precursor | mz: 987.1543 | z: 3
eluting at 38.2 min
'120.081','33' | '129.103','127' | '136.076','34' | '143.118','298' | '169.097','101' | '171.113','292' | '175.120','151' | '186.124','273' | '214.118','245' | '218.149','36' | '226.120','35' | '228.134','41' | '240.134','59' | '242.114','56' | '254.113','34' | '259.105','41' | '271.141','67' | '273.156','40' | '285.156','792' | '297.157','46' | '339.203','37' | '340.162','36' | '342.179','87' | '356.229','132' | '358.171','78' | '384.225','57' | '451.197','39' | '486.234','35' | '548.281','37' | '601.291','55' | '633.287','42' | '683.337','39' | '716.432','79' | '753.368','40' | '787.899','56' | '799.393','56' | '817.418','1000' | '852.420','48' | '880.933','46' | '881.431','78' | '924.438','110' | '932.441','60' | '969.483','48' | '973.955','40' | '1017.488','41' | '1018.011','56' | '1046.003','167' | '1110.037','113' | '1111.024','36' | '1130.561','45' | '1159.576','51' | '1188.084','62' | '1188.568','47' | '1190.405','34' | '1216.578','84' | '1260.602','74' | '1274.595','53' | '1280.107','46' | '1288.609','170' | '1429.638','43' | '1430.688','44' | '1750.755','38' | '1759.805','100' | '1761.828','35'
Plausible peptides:
1. AVNVGSGGVQGSVSGESNTALRDPATAGSSAR - 99%
Chemical formula: C118H199N41O48; Calculated mass: 2958.4391 Da; Error: +0.7 ppm; Backbone bonds with an ion: 17 of 31; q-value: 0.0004; Protein: Uncharacterized protein (AFUA_1G13550, Q4WS95); Precursor neutral mass: 2958.441 Da
Peak annotations:
| m/z | ion |
|---|---|
| 143.118 | a2 |
| 169.097 | int(PA) |
| 171.113 | b2 |
| 175.120 | y1 |
| 186.124 | int(VN-CO) |
| 214.118 | int(VN) |
| 228.134 | int(VQ) |
| 259.105 | int(GSGG) |
| 271.141 | int(NVG) |
| 285.156 | b3 |
| 342.179 | int(GGVQ) |
| 356.229 | a4 |
| 358.171 | int(NVGS) |
| 384.225 | b4 |
| 548.281 | y6 |
| 787.899 | y16 2+ |
| 799.393 | y9-H2O |
| 817.418 | y9 |
| 852.420 | y17 2+ |
| 880.933 | y18 2+ |
| 881.431 | y18 2+ isotope |
| 924.438 | y19 2+ |
| 932.441 | y10 |
| 1017.488 | y21 2+ |
| 1046.003 | y22 2+ |
| 1110.037 | y23 2+ |
| 1159.576 | y24 2+ |
| 1188.084 | y25 2+ |
| 1216.578 | y26 2+ |
| 1280.107 | y28-NH3 2+ |
| 1288.609 | y28 2+ |

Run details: Recorded for this sample: material: conidial surface peptides (trypsin shaving); medium: potato dextrose agar. Protease for the digest: trypsin. The experiment used Q Exactive HF as its mass spectrometer.